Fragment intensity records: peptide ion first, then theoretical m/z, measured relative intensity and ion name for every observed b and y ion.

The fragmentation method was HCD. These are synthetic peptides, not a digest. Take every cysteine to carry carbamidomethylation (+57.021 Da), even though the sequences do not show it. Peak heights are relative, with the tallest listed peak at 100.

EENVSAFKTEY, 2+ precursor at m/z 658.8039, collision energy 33
182.081 : 84 (y1)
259.092 : 56 (b2)
373.135 : 73 (b3)
412.171 : 12 (y3)
472.204 : 13 (b4)
540.266 : 76 (y4)
568.267 : 3 (b10 2+)
687.335 : 55 (y5)
758.372 : 36 (y6)
845.404 : 100 (y7)
944.472 : 27 (y8)
1006.484 : 8 (b9)
1058.515 : 14 (y9)

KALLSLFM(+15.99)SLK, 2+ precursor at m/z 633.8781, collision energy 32
147.113 : 46 (y1)
200.139 : 33 (b2)
260.197 : 19 (y2)
313.223 : 40 (b3)
347.229 : 21 (y3)
426.307 : 41 (b4)
460.767 : 7 (b8 2+)
494.264 : 22 (y4)
504.283 : 10 (b9 2+)
513.340 : 11 (b5)
626.424 : 18 (b6)
641.333 : 35 (y5)
754.417 : 22 (y6)
773.492 : 14 (b7)
841.449 : 100 (y7)
920.527 : 14 (b8)
954.533 : 64 (y8)
1007.559 : 22 (b9)
1067.617 : 68 (y9)
1120.643 : 15 (b10)
1138.654 : 51 (y10)

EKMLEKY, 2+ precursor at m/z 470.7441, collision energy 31
182.081 : 87 (y1)
258.145 : 37 (b2)
310.176 : 90 (y2)
380.207 : 19 (b6 2+)
389.185 : 28 (b3)
406.223 : 31 (y6 2+)
439.219 : 46 (y3)
502.269 : 25 (b4)
552.303 : 53 (y4)
631.312 : 10 (b5)
683.343 : 100 (y5)
759.407 : 24 (b6)
811.438 : 6 (y6)

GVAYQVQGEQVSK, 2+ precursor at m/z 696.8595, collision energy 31
147.113 : 26 (y1)
157.097 : 61 (b2)
228.134 : 91 (b3)
234.145 : 35 (y2)
333.213 : 16 (y3)
391.198 : 21 (b4)
461.272 : 19 (y4)
519.256 : 15 (b5)
583.296 : 16 (y10 2+)
590.314 : 15 (y5)
618.325 : 12 (b6)
647.336 : 70 (y6)
775.394 : 69 (y7)
874.463 : 100 (y8)
932.447 : 8 (b9)
1002.521 : 54 (y9)
1165.585 : 31 (y10)
1236.622 : 8 (y11)

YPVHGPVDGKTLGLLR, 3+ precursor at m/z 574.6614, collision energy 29
175.119 : 40 (y1)
261.123 : 23 (b2)
360.192 : 12 (b3)
400.771 : 6 (y7 2+)
429.282 : 50 (y8 2+)
458.309 : 46 (y4)
486.795 : 36 (y9 2+)
497.251 : 20 (b4)
554.272 : 15 (b5)
571.393 : 39 (y5)
576.296 : 26 (b11 2+)
584.856 : 18 (y11 2+)
613.367 : 69 (y12 2+)
672.440 : 66 (y6)
681.896 : 100 (y13 2+)
731.430 : 30 (y14 2+)
750.393 : 22 (b7)
779.957 : 18 (y15 2+)
857.557 : 7 (y8)
865.420 : 29 (b8)
972.584 : 16 (y9)
1050.537 : 14 (b10)

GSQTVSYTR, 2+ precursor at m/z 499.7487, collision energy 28
145.061 : 9 (b2)
175.119 : 11 (y1)
276.167 : 3 (y2)
374.167 : 10 (b4)
427.722 : 4 (y7 2+)
439.230 : 17 (y3)
473.235 : 10 (b5)
526.262 : 100 (y4)
625.330 : 47 (y5)
726.378 : 61 (y6)
854.437 : 3 (y7)

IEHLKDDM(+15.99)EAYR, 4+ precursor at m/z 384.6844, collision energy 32
169.595 : 1 (y2 2+)
175.119 : 48 (y1)
190.600 : 1 (b3 2+)
205.113 : 1 (y3 2+)
243.134 : 7 (b2)
284.480 : 4 (b7 3+)
311.190 : 1 (b5 2+)
338.182 : 100 (y2)
343.152 : 1 (y5 2+)
368.703 : 1 (b6 2+)
380.193 : 22 (b3)
409.219 : 57 (y3)
426.217 : 9 (b7 2+)
431.868 : 2 (y10 3+)
493.277 : 3 (b4)
499.734 : 2 (b8 2+)
522.227 : 3 (y8 2+)
538.262 : 29 (y4)
578.769 : 2 (y9 2+)
685.297 : 2 (y5)
800.324 : 1 (y6)
915.351 : 2 (y7)

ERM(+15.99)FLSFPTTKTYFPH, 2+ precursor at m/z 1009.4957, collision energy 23
156.077 : 15 (y1)
253.130 : 100 (y2)
400.198 : 21 (y3)
563.261 : 8 (y4)
664.309 : 13 (y5)
693.339 : 7 (b5)
780.371 : 5 (b6)
792.404 : 3 (y6)
809.900 : 4 (b13 2+)
883.435 : 29 (b14 2+)
893.452 : 3 (y7)
927.439 : 30 (b7)
931.961 : 25 (b15 2+)
944.974 : 29 (y15 2+)
1091.552 : 14 (y9)
1125.540 : 5 (b9)
1226.587 : 4 (b10)
1238.620 : 3 (y10)
1354.682 : 3 (b11)
1455.730 : 3 (b12)
1618.793 : 10 (b13)
1765.862 : 28 (b14)

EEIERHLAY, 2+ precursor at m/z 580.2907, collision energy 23
182.081 : 8 (y1)
253.118 : 13 (y2)
259.092 : 12 (b2)
372.177 : 2 (b3)
397.693 : 11 (b6 2+)
451.248 : 12 (y7 2+)
454.235 : 48 (b7 2+)
489.754 : 100 (b8 2+)
503.261 : 4 (y4)
515.769 : 8 (y8 2+)
657.320 : 5 (b5)
659.362 : 8 (y5)
788.405 : 11 (y6)
794.379 : 24 (b6)
901.489 : 13 (y7)
907.463 : 14 (b7)
978.500 : 4 (b8)

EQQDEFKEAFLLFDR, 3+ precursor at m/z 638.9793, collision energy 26
175.119 : 8 (y1)
258.108 : 11 (b2)
275.653 : 6 (y4 2+)
290.146 : 6 (y2)
332.195 : 11 (y5 2+)
405.729 : 5 (y6 2+)
437.214 : 63 (y3)
501.194 : 1 (b4)
517.725 : 2 (b8 2+)
550.298 : 100 (y4)
569.816 : 9 (y9 2+)
626.778 : 4 (b10 2+)
643.351 : 15 (y10 2+)
663.382 : 58 (y5)
683.320 : 1 (b11 2+)
707.872 : 8 (y11 2+)
765.385 : 31 (y12 2+)
777.305 : 5 (b6)
810.451 : 40 (y6)
829.415 : 46 (y13 2+)
881.488 : 13 (y7)
1010.531 : 11 (y8)
1105.480 : 4 (b9)
1252.548 : 3 (b10)

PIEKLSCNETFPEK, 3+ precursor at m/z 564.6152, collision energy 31
147.113 : 52 (y1)
187.108 : 5 (y3 2+)
211.144 : 28 (b2)
276.155 : 6 (y2)
340.187 : 9 (b3)
373.208 : 100 (y3)
471.739 : 10 (b8 2+)
520.277 : 34 (y4)
536.261 : 26 (b9 2+)
586.784 : 14 (b10 2+)
621.324 : 46 (y5)
660.319 : 13 (b11 2+)
676.829 : 22 (y11 2+)
741.351 : 73 (y12 2+)
750.367 : 22 (y6)
797.893 : 58 (y13 2+)
864.410 : 13 (y7)
1111.472 : 16 (y9)
1224.557 : 8 (y10)

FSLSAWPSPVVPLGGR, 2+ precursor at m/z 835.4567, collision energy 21
235.108 : 1 (b2)
289.162 : 1 (y3)
435.224 : 2 (b4)
489.790 : 2 (y10 2+)
499.299 : 16 (y5)
506.261 : 5 (b5)
582.830 : 12 (y11 2+)
598.367 : 3 (y6)
618.348 : 1 (y12 2+)
661.864 : 1 (y13 2+)
692.340 : 20 (b6)
718.406 : 2 (y14 2+)
789.393 : 1 (b7)
794.488 : 9 (y8)
876.425 : 3 (b8)
881.520 : 4 (y9)
978.573 : 100 (y10)
1072.546 : 2 (b10)
1164.652 : 16 (y11)
1171.615 : 7 (b11)
1235.690 : 3 (y12)
1322.722 : 2 (y13)
1381.751 : 1 (b13)

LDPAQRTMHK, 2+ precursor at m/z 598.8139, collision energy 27
147.113 : 3 (y1)
229.118 : 2 (b2)
284.172 : 2 (y2)
415.212 : 1 (y3)
484.758 : 100 (y8 2+)
525.761 : 5 (b9 2+)
542.272 : 4 (y9 2+)
782.416 : 1 (b7)
800.420 : 1 (y6)
871.457 : 1 (y7)
913.456 : 3 (b8)
968.509 : 5 (y8)
1050.515 : 3 (b9)

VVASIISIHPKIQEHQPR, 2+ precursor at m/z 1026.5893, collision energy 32
199.144 : 11 (b2)
272.172 : 16 (y2)
357.213 : 16 (b4)
400.230 : 7 (y3)
470.297 : 11 (b5)
537.289 : 12 (y4)
566.815 : 9 (y9 2+)
583.381 : 7 (b6)
635.344 : 11 (y10 2+)
735.402 : 16 (y12 2+)
791.944 : 10 (y13 2+)
794.390 : 10 (y6)
848.486 : 6 (y14 2+)
892.002 : 8 (y15 2+)
920.556 : 16 (b9)
927.521 : 17 (y16 2+)
1017.609 : 11 (b10)
1035.569 : 6 (y8)
1132.622 : 100 (y9)
1269.681 : 61 (y10)
1382.765 : 10 (y11)
1469.797 : 21 (y12)
1582.881 : 14 (y13)